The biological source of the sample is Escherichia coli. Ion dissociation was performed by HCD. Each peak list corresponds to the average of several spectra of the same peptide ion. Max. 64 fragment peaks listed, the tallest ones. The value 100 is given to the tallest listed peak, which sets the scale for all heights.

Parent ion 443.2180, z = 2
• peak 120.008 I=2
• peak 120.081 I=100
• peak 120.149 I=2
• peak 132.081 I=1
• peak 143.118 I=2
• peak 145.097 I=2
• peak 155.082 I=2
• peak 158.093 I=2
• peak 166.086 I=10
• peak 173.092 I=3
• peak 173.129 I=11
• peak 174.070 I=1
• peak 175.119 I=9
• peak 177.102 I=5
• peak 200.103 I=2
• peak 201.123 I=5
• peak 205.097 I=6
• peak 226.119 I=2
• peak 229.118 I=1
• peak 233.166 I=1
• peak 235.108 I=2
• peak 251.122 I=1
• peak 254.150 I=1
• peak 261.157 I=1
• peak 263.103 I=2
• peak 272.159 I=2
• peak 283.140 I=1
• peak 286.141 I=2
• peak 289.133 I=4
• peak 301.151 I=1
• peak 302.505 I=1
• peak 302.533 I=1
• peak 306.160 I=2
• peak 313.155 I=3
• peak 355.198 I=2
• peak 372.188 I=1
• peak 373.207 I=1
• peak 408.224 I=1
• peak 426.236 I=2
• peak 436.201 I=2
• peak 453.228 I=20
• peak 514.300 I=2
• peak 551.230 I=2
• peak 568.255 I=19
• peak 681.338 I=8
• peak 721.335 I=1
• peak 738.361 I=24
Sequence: FGIDFMR (99%)
Modifications: none
Formula: C41H60N10O10S
Monoisotopic mass: 884.4215 Da
Explained intensity: 76%
Bond coverage: 6 of 6
Order taken from the database: none
Interpreted peaks:
120.08 → imm F
158.09 → y_1-NH3
175.12 → y_1
177.10 → a_2
201.12 → int ID-CO
205.10 → b_2
229.12 → int ID
235.11 → int DF-CO
263.10 → int DF
286.14 → int GID
289.13 → y_2-NH3
306.16 → y_2
436.20 → y_3-NH3
453.23 → y_3
551.23 → y_4-NH3
568.26 → y_4
681.34 → y_5
721.34 → y_6-NH3
738.36 → y_6